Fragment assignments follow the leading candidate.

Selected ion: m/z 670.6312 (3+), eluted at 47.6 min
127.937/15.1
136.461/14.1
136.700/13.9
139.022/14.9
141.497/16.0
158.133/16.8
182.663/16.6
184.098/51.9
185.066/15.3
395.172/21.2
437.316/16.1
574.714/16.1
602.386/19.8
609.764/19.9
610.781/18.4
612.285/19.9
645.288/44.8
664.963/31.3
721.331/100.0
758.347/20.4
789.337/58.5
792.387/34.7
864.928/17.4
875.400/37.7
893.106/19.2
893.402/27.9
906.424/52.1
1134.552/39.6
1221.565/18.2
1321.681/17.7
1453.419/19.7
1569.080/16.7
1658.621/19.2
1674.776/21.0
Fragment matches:
395.172: b7²⁺
609.764: b10²⁺
645.288: b11²⁺
664.963: precursor-NH3³⁺
721.331: y6
789.337: b7
792.387: y7
906.424: y8
1134.552: y9
1221.565: y10
Sequence: RNAM[Oxidation]DNASK[Succinyl]NAGDM[Oxidation]INR
Estimated confidence: fairly high, 90%
Next best: none
PTMs: oxidation on M4, succinylation on K9 and oxidation on M14; Chemical formula: C76H128N28O32S2; Calculated mass: 2008.8691 Da; Error: +1.3 ppm; Explained intensity: 47%; Order taken from the database: R1-A7, G12-R17

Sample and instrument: Source organism: Saccharomyces cerevisiae. Sample conditions: material: mitochondria (mitoplasts); genotype: wild type; extract: anti-succinyllysine enrichment. The protease here was trypsin. Instrument = LTQ Orbitrap Elite; fragmentation = HCD.